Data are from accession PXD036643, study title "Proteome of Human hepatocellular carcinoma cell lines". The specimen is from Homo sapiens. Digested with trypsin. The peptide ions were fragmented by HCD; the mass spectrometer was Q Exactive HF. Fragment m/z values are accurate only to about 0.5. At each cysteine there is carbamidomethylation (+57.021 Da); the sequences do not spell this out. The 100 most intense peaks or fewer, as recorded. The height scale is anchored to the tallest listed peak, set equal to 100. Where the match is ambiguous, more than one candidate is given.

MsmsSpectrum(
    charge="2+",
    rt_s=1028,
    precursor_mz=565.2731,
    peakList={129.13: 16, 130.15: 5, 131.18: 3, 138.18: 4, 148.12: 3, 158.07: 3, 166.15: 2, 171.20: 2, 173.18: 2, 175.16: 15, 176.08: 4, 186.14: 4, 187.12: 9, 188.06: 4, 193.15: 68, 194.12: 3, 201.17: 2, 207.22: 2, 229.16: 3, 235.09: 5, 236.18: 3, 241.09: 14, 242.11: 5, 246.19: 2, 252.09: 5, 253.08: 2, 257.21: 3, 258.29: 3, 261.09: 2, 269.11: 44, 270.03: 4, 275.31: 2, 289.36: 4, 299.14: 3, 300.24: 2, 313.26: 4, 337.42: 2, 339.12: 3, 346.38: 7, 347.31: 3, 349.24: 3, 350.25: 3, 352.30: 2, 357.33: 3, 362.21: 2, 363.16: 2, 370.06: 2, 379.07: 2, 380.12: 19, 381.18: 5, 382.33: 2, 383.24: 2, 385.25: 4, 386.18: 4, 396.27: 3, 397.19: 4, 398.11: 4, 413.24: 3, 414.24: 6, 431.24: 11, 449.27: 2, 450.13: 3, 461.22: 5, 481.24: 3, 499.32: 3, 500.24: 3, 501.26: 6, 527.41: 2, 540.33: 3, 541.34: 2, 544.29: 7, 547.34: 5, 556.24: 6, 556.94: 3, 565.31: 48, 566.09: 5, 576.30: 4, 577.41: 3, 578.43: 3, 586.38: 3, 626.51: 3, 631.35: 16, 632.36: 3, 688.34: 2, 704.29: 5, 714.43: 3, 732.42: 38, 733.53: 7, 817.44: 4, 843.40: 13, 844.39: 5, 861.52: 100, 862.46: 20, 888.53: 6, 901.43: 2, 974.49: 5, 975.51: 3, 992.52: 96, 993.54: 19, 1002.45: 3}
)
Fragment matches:
861.52,y8
992.52,y9
269.11,b2
732.42,y7
862.46,y8 isotope
380.12,b3-18
993.54,y9 isotope
631.35,y6
175.16,y1
241.09,a2
843.40,y8-18
431.24,y4
544.29,y5
733.53,y7 isotope
414.24,y4-17
381.18,b3-18 isotope
974.49,y9-18
398.11,b3
158.07,y1-17
229.16,y2-17
632.36,y6 isotope
413.24,y4-18
481.24,b4-18
714.43,y7-18
246.19,y2
Suggested sequence: HMETSLGQAR, 99%
Molecular formula: C45H76N16O16S; Mass error: -2.6 ppm; Matched intensity: 55%; Cleavages seen: 8 of 9; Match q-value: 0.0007; From protein: Nestin (NES, P48681); Position in protein: 199-208; Species: Homo sapiens; Measured neutral mass: 1128.532 Da; Peptide ends: one end was not made by the enzyme